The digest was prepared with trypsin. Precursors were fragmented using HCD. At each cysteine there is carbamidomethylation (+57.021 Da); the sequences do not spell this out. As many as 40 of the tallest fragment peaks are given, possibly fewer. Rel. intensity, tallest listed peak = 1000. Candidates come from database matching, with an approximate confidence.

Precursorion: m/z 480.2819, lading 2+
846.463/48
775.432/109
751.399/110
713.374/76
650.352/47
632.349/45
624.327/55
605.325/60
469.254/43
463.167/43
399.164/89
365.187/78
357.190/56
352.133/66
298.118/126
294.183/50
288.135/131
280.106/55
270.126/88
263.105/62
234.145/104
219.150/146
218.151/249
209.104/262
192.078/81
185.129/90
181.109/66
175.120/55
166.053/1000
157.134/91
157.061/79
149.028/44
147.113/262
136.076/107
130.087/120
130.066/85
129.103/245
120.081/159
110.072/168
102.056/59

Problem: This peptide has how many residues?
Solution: 10 residues long.

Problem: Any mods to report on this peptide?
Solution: None to report.

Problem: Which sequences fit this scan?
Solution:
1. IAAVNGVTSK (near certain)

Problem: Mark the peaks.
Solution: 129.103 [y1-H2O+]; 130.087 [y1-NH3+]; 147.113 [y1+]; 157.134 [a2+]; 185.129 [b2+]; 234.145 [y2+]; 605.325 [y6+]; 775.432 [y8+]; 846.463 [y9+]

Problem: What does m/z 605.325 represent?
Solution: At m/z 605.325 the ion is y6+, which denotes the last 6 residues (NGVTSK), charge 1+.

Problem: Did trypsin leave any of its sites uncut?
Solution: There are none.